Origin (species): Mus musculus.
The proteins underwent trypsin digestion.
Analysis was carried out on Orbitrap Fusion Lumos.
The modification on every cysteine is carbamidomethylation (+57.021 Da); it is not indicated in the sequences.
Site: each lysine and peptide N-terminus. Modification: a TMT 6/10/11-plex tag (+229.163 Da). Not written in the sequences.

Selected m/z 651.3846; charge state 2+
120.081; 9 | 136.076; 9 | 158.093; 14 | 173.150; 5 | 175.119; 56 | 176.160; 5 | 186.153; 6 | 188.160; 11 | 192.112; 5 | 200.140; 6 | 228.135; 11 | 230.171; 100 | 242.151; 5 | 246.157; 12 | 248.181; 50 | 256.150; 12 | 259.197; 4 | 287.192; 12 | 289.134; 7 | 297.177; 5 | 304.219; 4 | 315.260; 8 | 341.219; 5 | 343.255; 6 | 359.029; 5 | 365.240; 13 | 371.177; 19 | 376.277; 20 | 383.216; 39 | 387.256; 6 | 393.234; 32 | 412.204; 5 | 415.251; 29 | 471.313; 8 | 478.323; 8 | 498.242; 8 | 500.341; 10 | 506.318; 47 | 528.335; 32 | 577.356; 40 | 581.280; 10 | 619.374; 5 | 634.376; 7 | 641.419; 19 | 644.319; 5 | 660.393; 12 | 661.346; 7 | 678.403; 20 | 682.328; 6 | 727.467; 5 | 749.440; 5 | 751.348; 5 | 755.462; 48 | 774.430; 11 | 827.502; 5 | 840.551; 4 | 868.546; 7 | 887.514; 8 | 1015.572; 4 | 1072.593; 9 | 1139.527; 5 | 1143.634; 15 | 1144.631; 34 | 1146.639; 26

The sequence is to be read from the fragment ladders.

Taking the precursor at m/z 651.3846 with its charge of 2+, we get a neutral mass of 1300.755 Da.

y series, C-terminal end first, starting from the mass of water plus a proton (19.018):
y1 175.119: +156.101 = R
y 661.346: +486.227 = an unread stretch
y 774.430: +113.084 = L/I
y 887.514: +113.084 = L/I
y 1015.572: +128.058 = Q
Final y -> MH+: 286.19 = G with the terminal +229.16

b series from the N-terminal end, starting value H+ (1.007):
b1 287.192: +286.185 = G with the terminal +229.16
b2 415.251: +128.059 = Q
b3 528.335: +113.084 = L/I
b4 641.419: +113.084 = L/I
b5 755.462: +114.043 = N
b6 868.546: +113.084 = L/I
Between the last b ion and the whole peptide (MH+ - H2O): 415.21 = an unread stretch

Between the cleavages of b 868.546 and y 175.119, by the precursor mass: 259.10 = a gap that could be C(+57.02) + V, or M + Q

So far the sequence reads GQLLNL(259.10 Da)R, with masses in place of the unread parts. Each L may be isoleucine.

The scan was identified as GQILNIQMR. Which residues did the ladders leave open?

Gap 259.10 -> QM (259.099)
Calculated mass 1300.749 Da; observed 1300.755 Da.

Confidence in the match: 0.99
Fragment annotation: cleaved tag 230.171, y1 175.119, b5 755.462, b3 528.335, b2 415.251, b4 641.419, y1-17 158.093, b1 287.192, y6 774.430, a3 500.341, y7 887.514, y5 661.346, y2-17 289.134, b6 868.546, a2 387.256, int(ILN) 341.219, a5 727.467, y5-17 644.319, y8 1015.572, a6 840.551, a1 259.197